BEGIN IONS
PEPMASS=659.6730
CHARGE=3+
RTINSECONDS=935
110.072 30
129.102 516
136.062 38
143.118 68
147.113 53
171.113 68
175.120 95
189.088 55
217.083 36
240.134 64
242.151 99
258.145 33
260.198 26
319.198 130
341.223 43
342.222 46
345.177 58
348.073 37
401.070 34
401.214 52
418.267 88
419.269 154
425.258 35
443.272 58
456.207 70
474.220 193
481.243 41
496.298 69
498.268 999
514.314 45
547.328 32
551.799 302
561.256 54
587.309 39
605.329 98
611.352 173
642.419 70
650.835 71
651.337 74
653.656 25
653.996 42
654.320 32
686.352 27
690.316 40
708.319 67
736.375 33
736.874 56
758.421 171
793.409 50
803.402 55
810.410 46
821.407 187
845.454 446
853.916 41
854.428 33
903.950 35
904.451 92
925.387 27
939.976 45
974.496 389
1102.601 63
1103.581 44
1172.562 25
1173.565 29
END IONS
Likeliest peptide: VATSFTVVTGHEAGDKTEK (0.90)
Modified residues: none
Chemical formula: C85H137N23O31
Calculated monoisotopic mass: 1975.9851 Da
Mass error: +6.1 ppm
Bond coverage: 5 of 18
From protein: uroporphyrinogen-III C-methyltransferase (cobA, Q6LYM4)
Position in protein: 134-152
Observed mass: 1975.997 Da
Residues the ladder does not order: V1-A2, T3-F5, T6-V8, T9-A13, G14-E18
Fragment ions:
imm. H: 110.072
y(1)-H2O: 129.102
a(2): 143.118
y(1): 147.113
b(2): 171.113
y(2)-H2O: 258.145
b(13)^2: 650.835
b(13)^2 M+1: 651.337
precursor-NH3^3: 653.996
y(14)^2: 736.375
y(14)^2 M+1: 736.874
y(17)^2: 903.950
y(11): 1172.562
y(11) M+1: 1173.565
Likely also present: SEKESFIPPER (2+, m/z 659.84): y(1) 175.120, b(2) 217.083, b(3) 345.177, y(3) 401.214, b(4) 474.220, y(4) 498.268, b(5) 561.256, y(5) 611.352, b(6) 708.319, y(6) 758.421, b(7) 821.407, y(7) 845.454, y(8) 974.496

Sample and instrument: The study's record names Nitratidesulfovibrio vulgaris str. Hildenborough and Methanococcus maripaludis S2. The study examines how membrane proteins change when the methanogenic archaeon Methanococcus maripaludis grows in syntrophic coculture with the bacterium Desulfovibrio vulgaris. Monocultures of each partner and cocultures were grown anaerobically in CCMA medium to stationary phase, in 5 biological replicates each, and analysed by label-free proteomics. Sample details: treatment: monoculture; material: whole cells; medium: CCMA medium, anaerobic, 37 °C; time: stationary phase. The digest was prepared with trypsin. MS instrument: Orbitrap Exploris 480 | fragmentation: HCD.